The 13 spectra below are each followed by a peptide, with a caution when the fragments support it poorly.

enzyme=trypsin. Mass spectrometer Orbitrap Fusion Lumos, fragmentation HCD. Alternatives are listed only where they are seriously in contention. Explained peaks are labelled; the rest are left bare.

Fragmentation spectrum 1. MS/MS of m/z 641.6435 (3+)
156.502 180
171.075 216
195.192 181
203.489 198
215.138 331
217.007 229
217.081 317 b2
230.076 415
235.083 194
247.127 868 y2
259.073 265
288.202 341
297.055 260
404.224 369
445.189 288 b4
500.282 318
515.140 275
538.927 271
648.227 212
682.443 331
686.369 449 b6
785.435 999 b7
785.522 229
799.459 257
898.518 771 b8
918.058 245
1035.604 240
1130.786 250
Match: TDLDKLVIEM[Oxidation]ETNGTID
Confidence: 90%
Other candidates: nothing close
Elemental formula: C80H135N19O33S | Bonds covered: 6 of 16 | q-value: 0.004 | Residues the ladder does not order: T1-D2, L3-D4, K5-L6, E9-T15, I16-D17

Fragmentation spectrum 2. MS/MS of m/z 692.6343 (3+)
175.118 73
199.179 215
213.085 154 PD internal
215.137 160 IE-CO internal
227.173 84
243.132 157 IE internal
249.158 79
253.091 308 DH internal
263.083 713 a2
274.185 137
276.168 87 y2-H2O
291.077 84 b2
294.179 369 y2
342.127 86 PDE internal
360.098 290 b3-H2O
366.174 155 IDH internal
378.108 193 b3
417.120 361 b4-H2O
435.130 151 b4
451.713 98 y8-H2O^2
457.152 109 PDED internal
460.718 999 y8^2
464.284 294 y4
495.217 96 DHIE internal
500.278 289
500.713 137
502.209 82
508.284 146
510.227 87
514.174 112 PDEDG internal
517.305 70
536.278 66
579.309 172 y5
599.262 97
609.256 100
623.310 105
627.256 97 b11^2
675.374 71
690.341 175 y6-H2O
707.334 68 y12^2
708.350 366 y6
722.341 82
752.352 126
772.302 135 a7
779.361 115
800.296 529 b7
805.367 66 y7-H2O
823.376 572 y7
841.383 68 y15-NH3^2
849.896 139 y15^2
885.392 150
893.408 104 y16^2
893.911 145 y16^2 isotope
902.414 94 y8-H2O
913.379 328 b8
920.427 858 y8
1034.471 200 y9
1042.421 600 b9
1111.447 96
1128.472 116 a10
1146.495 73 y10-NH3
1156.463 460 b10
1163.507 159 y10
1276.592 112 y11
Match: C[Pyro-carbamidomethyl]FSGIDHIENPDEDGIFK
Confidence: 75%
Other candidates: nothing close

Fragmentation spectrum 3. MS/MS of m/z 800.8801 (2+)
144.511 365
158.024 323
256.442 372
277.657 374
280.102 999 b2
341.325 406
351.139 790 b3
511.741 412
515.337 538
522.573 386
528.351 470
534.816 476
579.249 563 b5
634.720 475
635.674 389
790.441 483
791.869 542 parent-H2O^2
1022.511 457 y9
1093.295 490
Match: [Formyl]-HNAVEIFDEVNTGK
Confidence: 30%
Other candidates: nothing close

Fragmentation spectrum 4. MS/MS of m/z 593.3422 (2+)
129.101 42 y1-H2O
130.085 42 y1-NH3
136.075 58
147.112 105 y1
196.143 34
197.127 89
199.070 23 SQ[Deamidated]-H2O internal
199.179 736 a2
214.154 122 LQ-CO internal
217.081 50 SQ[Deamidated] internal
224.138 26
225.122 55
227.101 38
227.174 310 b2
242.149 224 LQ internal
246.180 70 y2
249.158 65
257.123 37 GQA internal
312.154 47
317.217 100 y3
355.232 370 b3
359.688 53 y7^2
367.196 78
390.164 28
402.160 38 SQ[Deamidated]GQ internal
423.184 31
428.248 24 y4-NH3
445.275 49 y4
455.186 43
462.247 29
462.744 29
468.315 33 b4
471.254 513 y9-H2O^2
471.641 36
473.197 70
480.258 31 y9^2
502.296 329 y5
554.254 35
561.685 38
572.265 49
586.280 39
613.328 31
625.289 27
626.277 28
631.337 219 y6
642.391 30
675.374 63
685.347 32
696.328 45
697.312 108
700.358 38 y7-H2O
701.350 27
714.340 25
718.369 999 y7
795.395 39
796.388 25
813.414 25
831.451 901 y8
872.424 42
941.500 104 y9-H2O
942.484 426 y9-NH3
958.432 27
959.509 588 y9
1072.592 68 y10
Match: LLQLSQ[Deamidated]GQAVK
Confidence: 99%
Other candidates: nothing close
Elemental formula: C52H92N14O17 | Bonds covered: 10 of 10 | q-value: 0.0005 | Residues the ladder does not order: none

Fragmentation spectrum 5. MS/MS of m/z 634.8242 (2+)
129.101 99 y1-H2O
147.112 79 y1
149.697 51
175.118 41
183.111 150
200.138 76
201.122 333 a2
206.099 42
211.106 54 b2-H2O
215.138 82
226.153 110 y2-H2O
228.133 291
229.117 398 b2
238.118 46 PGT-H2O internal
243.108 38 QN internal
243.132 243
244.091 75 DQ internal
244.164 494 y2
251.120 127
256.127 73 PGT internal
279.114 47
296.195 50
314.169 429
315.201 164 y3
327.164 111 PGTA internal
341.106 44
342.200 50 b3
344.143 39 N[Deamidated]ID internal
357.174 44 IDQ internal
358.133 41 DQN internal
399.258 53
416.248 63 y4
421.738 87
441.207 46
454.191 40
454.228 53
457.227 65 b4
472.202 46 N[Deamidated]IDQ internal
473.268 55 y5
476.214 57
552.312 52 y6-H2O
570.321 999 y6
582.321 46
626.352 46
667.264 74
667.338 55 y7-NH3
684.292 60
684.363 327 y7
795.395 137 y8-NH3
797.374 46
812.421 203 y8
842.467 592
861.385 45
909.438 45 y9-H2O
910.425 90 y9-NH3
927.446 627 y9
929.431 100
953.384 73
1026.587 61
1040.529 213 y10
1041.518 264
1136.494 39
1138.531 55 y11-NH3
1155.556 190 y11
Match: LN[Deamidated]IDQNPGTAPK
Confidence: 90%
Other candidates: nothing close
Elemental formula: C54H89N15O20 | Bonds covered: 11 of 11 | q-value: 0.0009 | Residues the ladder does not order: none

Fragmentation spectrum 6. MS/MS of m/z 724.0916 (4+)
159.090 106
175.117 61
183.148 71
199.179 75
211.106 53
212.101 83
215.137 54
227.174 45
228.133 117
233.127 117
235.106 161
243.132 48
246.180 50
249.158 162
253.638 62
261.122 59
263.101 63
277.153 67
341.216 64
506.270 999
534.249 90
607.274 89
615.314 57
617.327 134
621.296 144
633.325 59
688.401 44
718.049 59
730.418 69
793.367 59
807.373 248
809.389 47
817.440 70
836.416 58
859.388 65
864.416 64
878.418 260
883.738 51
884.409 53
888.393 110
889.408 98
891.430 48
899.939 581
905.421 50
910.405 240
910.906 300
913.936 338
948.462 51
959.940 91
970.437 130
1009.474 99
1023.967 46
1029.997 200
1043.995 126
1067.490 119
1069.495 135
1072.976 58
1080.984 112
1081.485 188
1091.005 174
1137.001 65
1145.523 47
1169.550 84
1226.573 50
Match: not identified

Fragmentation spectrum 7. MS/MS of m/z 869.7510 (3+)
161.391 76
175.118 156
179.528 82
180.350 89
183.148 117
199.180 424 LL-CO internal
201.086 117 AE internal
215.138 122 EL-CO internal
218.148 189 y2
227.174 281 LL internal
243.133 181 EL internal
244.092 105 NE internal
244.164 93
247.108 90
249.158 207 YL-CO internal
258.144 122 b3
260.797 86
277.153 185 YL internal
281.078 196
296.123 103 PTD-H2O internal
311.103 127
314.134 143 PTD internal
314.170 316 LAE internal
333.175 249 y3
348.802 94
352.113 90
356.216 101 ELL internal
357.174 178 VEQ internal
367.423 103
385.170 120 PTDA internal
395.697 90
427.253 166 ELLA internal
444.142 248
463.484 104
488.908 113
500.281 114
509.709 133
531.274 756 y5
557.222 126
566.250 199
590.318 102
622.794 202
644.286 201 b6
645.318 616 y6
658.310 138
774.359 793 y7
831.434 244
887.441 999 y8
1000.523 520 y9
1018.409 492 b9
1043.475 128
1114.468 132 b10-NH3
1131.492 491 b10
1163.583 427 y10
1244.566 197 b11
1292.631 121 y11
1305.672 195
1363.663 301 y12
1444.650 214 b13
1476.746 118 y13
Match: SAVEQQ[Deamidated]MNELLAEYLLENPTDAK
Confidence: 50%
Other candidates: SAVEQ[Deamidated]QMNELLAEYLLENPTDAK, probability 45%

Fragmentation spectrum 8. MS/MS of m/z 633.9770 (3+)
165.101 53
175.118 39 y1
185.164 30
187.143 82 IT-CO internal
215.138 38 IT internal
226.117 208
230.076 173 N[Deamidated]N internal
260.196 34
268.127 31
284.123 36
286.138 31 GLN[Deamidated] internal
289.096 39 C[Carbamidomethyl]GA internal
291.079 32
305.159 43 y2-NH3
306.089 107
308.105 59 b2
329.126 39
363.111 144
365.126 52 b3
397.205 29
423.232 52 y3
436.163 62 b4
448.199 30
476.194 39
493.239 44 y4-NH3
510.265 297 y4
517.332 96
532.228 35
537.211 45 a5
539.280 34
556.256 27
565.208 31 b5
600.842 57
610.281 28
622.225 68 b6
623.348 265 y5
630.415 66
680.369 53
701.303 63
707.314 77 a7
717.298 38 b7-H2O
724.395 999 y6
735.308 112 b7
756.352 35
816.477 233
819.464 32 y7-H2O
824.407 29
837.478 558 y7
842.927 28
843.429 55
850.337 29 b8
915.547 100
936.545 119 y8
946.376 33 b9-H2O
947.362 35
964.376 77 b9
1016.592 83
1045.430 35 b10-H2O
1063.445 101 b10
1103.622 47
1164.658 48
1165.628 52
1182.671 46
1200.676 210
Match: FC[Carbamidomethyl]GAEGLN[Deamidated]NVITLSTFR
Confidence: 90%
Other candidates: FC[Carbamidomethyl]GAEGLNN[Deamidated]VITLSTFR, probability 10%
Elemental formula: C83H130N22O27S | Bonds covered: 14 of 16 | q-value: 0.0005 | Residues the ladder does not order: F1-C2, T15-F16

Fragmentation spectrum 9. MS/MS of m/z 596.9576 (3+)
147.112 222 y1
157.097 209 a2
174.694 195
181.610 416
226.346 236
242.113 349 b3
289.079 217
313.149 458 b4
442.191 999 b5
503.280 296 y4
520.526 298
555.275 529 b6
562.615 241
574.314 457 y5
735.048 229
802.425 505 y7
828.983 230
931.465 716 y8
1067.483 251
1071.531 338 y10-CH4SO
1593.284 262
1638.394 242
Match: [Acetyl]-AAGAELVGM[Oxidation]EDLADQIK
Confidence: 90%
Other candidates: nothing close
Elemental formula: C75H125N19O29S | Bonds covered: 9 of 16 | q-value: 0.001 | Residues the ladder does not order: A1-G3, V7-M9, D11-L12, D14-I16

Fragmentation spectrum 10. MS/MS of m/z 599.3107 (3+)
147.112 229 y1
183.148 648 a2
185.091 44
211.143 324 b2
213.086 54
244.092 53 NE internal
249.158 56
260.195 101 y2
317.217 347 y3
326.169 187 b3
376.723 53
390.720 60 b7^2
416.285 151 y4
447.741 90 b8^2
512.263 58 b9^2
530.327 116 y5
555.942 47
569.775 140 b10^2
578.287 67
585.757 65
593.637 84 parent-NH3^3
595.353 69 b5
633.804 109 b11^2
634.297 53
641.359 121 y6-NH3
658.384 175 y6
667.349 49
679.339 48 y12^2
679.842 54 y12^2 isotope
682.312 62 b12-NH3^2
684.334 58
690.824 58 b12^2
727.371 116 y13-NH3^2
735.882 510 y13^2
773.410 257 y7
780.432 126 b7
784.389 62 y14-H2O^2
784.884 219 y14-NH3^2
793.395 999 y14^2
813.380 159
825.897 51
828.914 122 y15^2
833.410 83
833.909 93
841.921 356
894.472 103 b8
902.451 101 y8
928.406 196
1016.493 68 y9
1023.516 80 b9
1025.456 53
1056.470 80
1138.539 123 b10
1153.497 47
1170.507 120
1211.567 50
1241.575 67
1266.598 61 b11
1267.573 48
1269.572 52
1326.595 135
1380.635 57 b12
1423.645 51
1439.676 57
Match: [Delta:H(2)C(2)]-LADLRGQNEDQNVGIK
Confidence: 50%
Other candidates: nothing close

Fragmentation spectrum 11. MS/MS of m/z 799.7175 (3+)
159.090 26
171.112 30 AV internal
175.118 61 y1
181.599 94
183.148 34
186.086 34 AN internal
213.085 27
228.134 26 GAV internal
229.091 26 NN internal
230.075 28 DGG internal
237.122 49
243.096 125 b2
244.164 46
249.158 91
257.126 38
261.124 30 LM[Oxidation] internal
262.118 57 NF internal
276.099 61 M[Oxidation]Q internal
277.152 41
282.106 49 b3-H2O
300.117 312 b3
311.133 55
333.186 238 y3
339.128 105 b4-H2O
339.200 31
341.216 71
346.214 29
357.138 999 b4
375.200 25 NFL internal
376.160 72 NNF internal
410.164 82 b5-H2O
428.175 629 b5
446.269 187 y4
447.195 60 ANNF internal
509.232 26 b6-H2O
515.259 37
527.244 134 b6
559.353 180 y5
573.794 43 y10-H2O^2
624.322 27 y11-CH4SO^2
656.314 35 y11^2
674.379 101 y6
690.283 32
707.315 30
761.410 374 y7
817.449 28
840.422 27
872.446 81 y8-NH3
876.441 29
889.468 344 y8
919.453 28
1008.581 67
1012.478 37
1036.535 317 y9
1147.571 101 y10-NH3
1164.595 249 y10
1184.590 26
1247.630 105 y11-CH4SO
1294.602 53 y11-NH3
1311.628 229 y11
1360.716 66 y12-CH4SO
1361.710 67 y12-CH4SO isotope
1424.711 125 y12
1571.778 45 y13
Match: [Formyl]-VDGGAVANNFLM[Oxidation]QFQSDILGTR
Confidence: 90%
Other candidates: nothing close
Elemental formula: C103H161N29O35S | Bonds covered: 17 of 21 | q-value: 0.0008 | Residues the ladder does not order: V1-D2, A7-N9, G20-T21

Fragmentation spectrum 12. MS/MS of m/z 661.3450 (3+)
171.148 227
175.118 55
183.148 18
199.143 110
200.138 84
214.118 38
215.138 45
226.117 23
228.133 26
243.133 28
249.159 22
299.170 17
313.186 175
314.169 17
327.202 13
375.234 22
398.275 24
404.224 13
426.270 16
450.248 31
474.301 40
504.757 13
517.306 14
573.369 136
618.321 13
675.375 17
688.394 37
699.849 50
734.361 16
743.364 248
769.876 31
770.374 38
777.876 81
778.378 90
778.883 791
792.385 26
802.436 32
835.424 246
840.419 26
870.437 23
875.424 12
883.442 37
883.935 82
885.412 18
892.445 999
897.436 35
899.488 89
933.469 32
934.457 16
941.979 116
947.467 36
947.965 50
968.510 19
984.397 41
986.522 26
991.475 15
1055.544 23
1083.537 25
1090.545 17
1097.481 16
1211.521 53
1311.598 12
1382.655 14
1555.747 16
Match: no reliable match

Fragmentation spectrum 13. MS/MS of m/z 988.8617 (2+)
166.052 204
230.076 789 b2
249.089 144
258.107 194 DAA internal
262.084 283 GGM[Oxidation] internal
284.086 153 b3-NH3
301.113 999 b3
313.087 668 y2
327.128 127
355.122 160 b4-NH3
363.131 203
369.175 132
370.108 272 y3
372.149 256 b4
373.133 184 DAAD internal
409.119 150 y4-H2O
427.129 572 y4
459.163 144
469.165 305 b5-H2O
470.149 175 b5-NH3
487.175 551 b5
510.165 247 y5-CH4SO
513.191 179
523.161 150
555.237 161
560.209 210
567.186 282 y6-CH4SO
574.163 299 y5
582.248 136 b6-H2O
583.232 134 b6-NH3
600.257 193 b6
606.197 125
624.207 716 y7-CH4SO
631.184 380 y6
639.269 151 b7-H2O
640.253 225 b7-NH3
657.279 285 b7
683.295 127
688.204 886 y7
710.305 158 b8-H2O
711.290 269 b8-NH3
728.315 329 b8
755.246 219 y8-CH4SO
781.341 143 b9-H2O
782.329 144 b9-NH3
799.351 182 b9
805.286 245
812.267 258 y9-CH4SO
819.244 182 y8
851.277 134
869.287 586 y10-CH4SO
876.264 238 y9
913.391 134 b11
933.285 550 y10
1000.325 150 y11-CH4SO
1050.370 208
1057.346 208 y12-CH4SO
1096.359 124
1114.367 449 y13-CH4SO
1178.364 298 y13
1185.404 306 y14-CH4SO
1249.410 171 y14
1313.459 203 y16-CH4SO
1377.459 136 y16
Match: NDAADLGAAGGMGGMGGM[Oxidation]GGMM[Dioxidation]
Confidence: 85%
Other candidates: nothing close
Elemental formula: C73H121N23O31S5 | Bonds covered: 18 of 21 | Residues the ladder does not order: N1-D2, M21-M22